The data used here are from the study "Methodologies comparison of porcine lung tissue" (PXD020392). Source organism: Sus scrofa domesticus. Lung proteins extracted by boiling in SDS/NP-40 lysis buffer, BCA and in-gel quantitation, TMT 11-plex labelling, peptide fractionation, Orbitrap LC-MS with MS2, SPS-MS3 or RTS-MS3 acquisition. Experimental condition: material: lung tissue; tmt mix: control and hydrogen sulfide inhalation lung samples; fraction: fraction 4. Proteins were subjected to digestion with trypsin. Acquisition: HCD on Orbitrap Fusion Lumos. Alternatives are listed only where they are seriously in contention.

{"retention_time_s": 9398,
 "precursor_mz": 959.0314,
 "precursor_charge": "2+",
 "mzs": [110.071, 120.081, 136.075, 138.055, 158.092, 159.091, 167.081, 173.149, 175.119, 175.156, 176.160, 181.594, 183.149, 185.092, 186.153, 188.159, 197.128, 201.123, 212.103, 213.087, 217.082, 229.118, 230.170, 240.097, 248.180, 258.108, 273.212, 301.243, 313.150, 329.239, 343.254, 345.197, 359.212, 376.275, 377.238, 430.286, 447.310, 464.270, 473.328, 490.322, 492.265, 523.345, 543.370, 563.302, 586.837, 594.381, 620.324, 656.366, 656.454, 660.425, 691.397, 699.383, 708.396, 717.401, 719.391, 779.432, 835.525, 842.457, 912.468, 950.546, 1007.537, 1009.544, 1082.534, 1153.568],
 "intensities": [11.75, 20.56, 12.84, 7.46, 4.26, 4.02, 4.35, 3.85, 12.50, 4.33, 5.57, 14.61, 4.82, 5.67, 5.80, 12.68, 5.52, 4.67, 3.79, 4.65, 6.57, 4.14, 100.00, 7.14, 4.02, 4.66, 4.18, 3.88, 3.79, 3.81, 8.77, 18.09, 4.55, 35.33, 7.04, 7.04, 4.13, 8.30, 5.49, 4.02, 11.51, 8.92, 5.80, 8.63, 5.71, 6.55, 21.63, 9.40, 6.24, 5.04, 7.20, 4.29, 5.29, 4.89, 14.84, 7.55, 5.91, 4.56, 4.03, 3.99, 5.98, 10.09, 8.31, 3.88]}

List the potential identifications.
(tmt)-DFAGVFTDAGLAFK(tmt)
Estimated probability: 99%

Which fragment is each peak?
376.275 = y1, 523.345 = y2, 594.381 = y3, 835.525 = y6, 950.546 = y7, 345.197 = b1, 492.265 = b2, 563.302 = b3, 620.324 = b4, 719.391 = b5, 1082.534 = b8, 1153.568 = b9, 464.270 = a2, 691.397 = a5, 120.081 = F immonium, 230.170 = cleaved tag

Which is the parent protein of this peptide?
Complement C3 (C3, P01025), residues 632 to 645; it is shared, with other genes numbering 2.